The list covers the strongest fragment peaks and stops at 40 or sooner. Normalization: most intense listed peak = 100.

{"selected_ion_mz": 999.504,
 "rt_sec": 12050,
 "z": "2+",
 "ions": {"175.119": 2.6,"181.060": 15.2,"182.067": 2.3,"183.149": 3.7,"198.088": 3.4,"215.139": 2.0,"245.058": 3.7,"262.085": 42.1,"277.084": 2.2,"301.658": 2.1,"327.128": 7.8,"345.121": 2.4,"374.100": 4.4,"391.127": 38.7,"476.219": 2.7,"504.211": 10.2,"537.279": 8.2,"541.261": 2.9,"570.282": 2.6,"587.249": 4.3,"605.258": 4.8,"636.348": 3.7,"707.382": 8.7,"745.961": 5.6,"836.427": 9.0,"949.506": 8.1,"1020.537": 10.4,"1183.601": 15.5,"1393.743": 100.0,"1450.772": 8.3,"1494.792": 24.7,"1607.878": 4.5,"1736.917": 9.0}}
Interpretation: NM(ox)ELTPIYAIEAVGSFAR - 99%
Modifications: oxidation on M2 | Chemical formula: C89H140N22O28S | Monoisotopic mass: 1996.9928 Da | Intensity explained: 89% | Backbone bonds with an ion: 12 of 17 | Observed mass: 1996.993 Da | Termini: one end was not made by the enzyme | Residues the ladder does not order: N1-M2, P6-I7, G14-A17
Assigned peaks:
- 175.119: y(1)
- 198.088: b(2)-CH4SO
- 215.139: LT internal
- 245.058: b(2)-NH3
- 262.085: b(2)
- 277.084: M(ox)E internal
- 327.128: b(3)-CH4SO
- 374.100: b(3)-NH3
- 391.127: b(3)
- 476.219: a(4)
- 504.211: b(4)
- 537.279: y(5)
- 541.261: b(5)-CH4SO
- 587.249: b(5)-H2O
- 605.258: b(5)
- 636.348: y(6)
- 707.382: y(7)
- 836.427: y(8)
- 949.506: y(9)
- 1020.537: y(10)
- 1183.601: y(11)
- 1393.743: y(13)
- 1494.792: y(14)
- 1607.878: y(15)
- 1736.917: y(16)

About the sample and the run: Proteolytic enzyme: trypsin. Run on Q Exactive HF.